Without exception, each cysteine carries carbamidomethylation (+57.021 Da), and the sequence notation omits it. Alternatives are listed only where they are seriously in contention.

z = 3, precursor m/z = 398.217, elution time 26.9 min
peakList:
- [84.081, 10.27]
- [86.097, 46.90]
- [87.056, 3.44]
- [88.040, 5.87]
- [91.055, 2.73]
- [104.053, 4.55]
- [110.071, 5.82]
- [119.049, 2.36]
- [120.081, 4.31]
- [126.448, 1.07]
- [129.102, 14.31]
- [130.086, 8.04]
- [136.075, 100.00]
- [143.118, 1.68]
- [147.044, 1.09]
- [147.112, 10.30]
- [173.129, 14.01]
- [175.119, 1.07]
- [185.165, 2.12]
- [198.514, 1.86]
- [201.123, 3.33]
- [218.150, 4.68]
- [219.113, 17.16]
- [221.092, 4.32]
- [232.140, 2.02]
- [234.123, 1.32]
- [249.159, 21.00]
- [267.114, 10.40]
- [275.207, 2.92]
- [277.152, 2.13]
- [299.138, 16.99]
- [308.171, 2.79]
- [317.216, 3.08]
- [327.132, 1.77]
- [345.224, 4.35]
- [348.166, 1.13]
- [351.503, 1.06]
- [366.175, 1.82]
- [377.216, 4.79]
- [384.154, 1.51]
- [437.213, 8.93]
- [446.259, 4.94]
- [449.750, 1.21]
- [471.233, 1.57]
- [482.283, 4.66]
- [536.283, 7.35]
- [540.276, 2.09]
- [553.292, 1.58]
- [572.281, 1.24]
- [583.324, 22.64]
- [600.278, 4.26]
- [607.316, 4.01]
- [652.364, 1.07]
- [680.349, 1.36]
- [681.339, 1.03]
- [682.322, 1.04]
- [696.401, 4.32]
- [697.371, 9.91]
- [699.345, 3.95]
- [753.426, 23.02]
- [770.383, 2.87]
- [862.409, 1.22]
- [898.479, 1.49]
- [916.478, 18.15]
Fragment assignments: 84.08 is imm(K-NH3); 86.10 is imm(L/I); 110.07 is imm(H); 129.10 is y1-H2O; 130.09 is y1-NH3; 136.08 is imm(Y); 147.11 is y1; 201.12 is y2-NH3; 218.15 is y2; 221.09 is internal YG; 249.16 is a2; 277.15 is b2; 299.14 is internal YY-CO; 308.17 is internal GLH; 317.22 is y3; 327.13 is internal YY; 348.17 is internal HEV-H2O; 366.18 is internal HEV; 377.22 is y7^2; 384.15 is internal YYG; 437.21 is internal GLHE; 446.26 is y4; 449.75 is y8-H2O^2; 471.23 is internal YGLH; 540.28 is y9^2; 583.32 is y5; 696.40 is y6; 753.43 is y7; 898.48 is y8-H2O; 916.48 is y8
Best match: LYYGLHEVAK
Chance of being right: 99%
PTMs: none | Bond coverage: 9 of 9 | Order not fixed by the main ion series: none

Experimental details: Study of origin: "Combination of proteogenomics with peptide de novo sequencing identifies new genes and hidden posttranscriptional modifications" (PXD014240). Material from Sordaria macrospora was analysed. Proteins were cut into peptides with trypsin.